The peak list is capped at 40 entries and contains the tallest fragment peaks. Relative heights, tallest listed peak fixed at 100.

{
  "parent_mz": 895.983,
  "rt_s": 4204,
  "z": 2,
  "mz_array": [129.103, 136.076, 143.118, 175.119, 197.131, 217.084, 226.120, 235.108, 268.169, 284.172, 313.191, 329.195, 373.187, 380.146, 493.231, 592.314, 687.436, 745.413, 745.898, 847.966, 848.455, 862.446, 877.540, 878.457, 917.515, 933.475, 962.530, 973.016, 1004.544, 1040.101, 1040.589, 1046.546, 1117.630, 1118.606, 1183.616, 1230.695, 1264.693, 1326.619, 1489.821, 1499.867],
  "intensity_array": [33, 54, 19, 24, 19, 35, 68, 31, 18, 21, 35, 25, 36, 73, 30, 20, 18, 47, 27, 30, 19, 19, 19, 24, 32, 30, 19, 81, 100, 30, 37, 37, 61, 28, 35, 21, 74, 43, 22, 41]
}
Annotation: 175.119 y1, 917.515 y8, 1004.544 y9, 1117.630 y10, 1264.693 y11, 1489.821 y13, 745.413 y13++, 143.118 a2, 373.187 int PQF
Assignment: LGMPQFLSTEAQSLLR
Assignment confidence: probable
Next best: none found
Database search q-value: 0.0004 | Protein match: Ribosomal protein S6 kinase alpha-1 (RPS6KA1, Q15418) | Protein positions: 279-294 | Measured neutral mass: 1789.951 Da

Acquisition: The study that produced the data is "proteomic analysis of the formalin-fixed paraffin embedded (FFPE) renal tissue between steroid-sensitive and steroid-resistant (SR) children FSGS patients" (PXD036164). The material is from Homo sapiens. Experimental condition: material: kidney biopsy, formalin-fixed paraffin-embedded; clinical group: focal segmental glomerulosclerosis (children). Cleavage enzyme: trypsin. Setup: Q Exactive HF, HCD.